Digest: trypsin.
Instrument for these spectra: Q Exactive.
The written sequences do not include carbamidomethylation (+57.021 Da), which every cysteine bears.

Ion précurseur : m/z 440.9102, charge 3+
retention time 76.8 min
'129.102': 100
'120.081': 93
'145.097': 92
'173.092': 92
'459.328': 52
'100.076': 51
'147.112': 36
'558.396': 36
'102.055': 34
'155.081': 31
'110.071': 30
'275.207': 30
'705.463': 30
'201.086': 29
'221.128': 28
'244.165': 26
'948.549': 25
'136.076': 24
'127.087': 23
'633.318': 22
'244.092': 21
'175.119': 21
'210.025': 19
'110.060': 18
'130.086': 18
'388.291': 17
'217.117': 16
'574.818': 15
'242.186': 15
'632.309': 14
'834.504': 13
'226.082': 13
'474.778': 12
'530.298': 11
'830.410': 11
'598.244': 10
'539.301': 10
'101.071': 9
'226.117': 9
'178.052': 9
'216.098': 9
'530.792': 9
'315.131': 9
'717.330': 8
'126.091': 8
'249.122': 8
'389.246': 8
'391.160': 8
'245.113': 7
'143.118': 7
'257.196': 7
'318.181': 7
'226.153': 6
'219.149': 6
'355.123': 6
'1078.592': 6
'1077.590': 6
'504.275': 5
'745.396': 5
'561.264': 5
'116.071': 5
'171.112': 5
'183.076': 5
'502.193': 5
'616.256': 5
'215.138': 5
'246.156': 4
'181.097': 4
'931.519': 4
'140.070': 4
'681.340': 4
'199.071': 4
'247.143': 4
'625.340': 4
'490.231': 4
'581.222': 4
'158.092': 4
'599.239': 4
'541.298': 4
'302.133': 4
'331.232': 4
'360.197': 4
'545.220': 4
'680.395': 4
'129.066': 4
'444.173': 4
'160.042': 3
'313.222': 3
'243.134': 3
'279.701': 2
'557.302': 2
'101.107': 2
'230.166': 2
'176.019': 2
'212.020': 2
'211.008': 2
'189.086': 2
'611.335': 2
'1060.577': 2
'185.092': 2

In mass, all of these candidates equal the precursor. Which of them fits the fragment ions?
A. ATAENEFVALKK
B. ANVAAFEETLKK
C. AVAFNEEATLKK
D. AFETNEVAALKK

Final answer: A, ATAENEFVALKK.

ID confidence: probable, 90%
Other possibilities: TAAENEFVALKK (unlikely, 10%)
Assigned peaks, taking the likeliest candidate:
m/z 101.107: imm(K)
m/z 102.055: imm(E)
m/z 120.081: imm(F)
m/z 129.102: y1-H2O
m/z 130.086: y1-NH3
m/z 143.118: VA-CO internal
m/z 145.097: a2
m/z 147.112: y1
m/z 155.081: b2-H2O
m/z 171.112: VA internal
m/z 173.092: b2
m/z 183.076: AE-H2O internal
m/z 201.086: AE internal
m/z 216.098: EN-CO internal
m/z 219.149: FV-CO internal
m/z 226.082: EN-H2O internal
m/z 226.117: b3-H2O
m/z 230.166: y4^2
m/z 242.186: LK internal
m/z 244.092: EN internal
m/z 247.143: FV internal
m/z 257.196: y2-H2O
m/z 275.207: y2
m/z 279.701: y5^2
m/z 302.133: TAE internal
m/z 313.222: ALK internal
m/z 315.131: AEN internal
m/z 318.181: FVA internal
m/z 388.291: y3
m/z 391.160: NEF internal
m/z 444.173: AENE internal
m/z 459.328: y4
m/z 474.778: y8^2
m/z 490.231: NEFV internal
m/z 530.298: y9-H2O^2
m/z 530.792: y9-NH3^2
m/z 539.301: y9^2
m/z 558.396: y5
m/z 574.818: y10^2
m/z 598.244: b6-H2O
m/z 616.256: b6
m/z 625.340: y11^2
m/z 705.463: y6
m/z 834.504: y7
m/z 931.519: y8-NH3
m/z 948.549: y8
m/z 1077.590: y9
m/z 1078.592: y9 iso1